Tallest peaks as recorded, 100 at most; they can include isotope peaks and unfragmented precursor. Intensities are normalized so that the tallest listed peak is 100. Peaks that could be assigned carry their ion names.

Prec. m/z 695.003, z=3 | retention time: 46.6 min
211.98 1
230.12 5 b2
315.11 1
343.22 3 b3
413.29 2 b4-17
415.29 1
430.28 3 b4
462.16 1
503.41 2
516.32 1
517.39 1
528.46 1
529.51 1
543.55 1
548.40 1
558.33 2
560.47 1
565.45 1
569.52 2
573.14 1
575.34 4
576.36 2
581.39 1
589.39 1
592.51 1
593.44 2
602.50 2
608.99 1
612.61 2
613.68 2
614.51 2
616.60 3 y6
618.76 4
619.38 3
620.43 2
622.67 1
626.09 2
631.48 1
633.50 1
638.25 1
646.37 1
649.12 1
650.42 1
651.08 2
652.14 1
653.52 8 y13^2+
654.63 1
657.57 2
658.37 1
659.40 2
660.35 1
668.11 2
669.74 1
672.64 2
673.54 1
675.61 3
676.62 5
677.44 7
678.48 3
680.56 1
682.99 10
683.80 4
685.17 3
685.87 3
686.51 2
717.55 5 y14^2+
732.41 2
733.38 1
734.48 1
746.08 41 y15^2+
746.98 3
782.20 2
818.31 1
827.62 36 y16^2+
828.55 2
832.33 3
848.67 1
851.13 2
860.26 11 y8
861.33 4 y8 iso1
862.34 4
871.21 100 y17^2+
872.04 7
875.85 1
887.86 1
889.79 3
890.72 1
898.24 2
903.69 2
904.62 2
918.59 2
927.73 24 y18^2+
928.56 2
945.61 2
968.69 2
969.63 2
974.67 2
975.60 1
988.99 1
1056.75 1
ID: DNISYGKPGAGYDEIVDAAK (high)
Calculated mass: 2081.9906 Da
Intensity explained: 58%
Cleavages seen: 8 of 19
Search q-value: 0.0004
Precursor neutral mass: 2081.987 Da
Residues the ladder does not order: D1-N2, P8-Y12, D13-E14, I15-K20

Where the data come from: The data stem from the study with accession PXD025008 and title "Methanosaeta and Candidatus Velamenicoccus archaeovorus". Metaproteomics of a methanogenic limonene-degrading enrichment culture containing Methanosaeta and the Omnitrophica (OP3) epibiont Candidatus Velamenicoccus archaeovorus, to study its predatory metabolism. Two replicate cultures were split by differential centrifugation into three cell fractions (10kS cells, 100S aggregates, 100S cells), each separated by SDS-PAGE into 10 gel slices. Experimental condition: run type: fraction series; organism: Methanosaeta and Candidatus Velamenicoccus archaeovorus (enrichment culture); material: cells; medium: methanogenic medium with limonene as carbon source; extract: 10 000 S pellet (10kS cells); fraction: gel slice 01. enzyme=trypsin. Instrument: LTQ Orbitrap Velos, CID. MS2 resolution: low (0.5 m/z tolerance).